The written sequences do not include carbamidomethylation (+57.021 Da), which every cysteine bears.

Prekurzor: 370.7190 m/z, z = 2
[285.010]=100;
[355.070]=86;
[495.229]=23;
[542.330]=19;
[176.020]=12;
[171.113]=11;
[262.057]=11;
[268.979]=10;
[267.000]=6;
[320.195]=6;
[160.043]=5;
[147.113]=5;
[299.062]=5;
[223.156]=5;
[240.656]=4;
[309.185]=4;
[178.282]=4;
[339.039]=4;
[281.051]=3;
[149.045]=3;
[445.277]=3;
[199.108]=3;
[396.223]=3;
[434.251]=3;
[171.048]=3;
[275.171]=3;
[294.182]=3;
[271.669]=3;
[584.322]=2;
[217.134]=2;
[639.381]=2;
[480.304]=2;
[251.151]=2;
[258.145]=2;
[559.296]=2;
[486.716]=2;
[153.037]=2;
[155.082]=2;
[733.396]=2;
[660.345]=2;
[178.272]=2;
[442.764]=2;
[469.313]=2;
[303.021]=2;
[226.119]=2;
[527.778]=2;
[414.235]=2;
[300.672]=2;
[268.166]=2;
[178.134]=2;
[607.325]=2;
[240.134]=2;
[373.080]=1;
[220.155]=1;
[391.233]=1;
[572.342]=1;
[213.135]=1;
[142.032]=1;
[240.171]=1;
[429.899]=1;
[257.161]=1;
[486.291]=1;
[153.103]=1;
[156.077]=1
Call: TPPGIQK, probability 90%
Calculated mass: 739.4228 Da; Explained intensity: 15%; Neutral mass: 739.423 Da
Peak assignments: 542.330 = y5 | 171.113 = a2 | 320.195 = y6^2 | 147.113 = y1 | 445.277 = y4 | 199.108 = b2 | 275.171 = y2 | 271.669 = y5^2 | 639.381 = y6 | 258.145 = y2-17 | 268.166 = a3 | 257.161 = y2-18

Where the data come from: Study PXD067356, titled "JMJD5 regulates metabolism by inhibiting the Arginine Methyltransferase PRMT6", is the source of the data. The study covers Homo sapiens and Mus musculus. The study asks how the dioxygenase JMJD5 acts on its targets and identifies arginine hydroxylation of ISY1, which then inhibits PRMT6. These runs analyse ISY1 in the presence of wild-type or catalytically dead JMJD5, in triplicate, presumably to detect the JMJD5-dependent hydroxylation. Recorded for this sample: genotype: JMJD5 catalytically dead mutant. Protein cleavage by trypsin. The instrument was Orbitrap Fusion Lumos, and the fragmentation method was HCD.